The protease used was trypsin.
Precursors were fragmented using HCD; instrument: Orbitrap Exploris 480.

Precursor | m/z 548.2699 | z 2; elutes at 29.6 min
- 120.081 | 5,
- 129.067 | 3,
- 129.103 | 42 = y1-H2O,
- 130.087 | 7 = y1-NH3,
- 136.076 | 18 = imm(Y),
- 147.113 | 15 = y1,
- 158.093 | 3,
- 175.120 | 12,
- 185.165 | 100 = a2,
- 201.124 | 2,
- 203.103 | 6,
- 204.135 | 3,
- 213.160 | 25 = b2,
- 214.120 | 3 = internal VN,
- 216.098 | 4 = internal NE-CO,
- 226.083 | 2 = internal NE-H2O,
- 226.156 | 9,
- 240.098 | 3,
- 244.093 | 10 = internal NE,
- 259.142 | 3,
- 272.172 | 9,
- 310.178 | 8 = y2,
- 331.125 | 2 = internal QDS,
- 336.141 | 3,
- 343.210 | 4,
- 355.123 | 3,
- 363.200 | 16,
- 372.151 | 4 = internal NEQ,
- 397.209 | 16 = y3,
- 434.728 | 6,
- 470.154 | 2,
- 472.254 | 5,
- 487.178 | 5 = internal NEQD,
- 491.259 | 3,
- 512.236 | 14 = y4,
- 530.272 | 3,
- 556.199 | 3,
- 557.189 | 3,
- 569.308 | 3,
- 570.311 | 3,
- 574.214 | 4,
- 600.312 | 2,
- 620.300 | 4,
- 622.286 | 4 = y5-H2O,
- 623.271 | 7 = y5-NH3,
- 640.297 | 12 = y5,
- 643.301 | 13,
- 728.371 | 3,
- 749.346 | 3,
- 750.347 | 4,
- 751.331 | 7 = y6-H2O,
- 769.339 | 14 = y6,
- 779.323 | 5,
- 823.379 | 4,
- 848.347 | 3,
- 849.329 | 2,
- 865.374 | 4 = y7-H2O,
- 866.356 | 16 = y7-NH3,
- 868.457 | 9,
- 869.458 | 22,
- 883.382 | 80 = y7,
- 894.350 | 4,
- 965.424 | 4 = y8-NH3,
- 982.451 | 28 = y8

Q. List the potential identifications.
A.
- IVNEQDSYK (secure, 99%)

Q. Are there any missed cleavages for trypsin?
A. Zero missed sites.

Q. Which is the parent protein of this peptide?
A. Hemolin (A0A8R2M820), residues 2653 to 2661.

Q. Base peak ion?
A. For m/z 185.165, the assignment is a2: the first 2 residues (IV), charge 1+, minus CO.

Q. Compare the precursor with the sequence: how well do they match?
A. Calculation gives m/z 548.2695, hence an error of +0.8 ppm.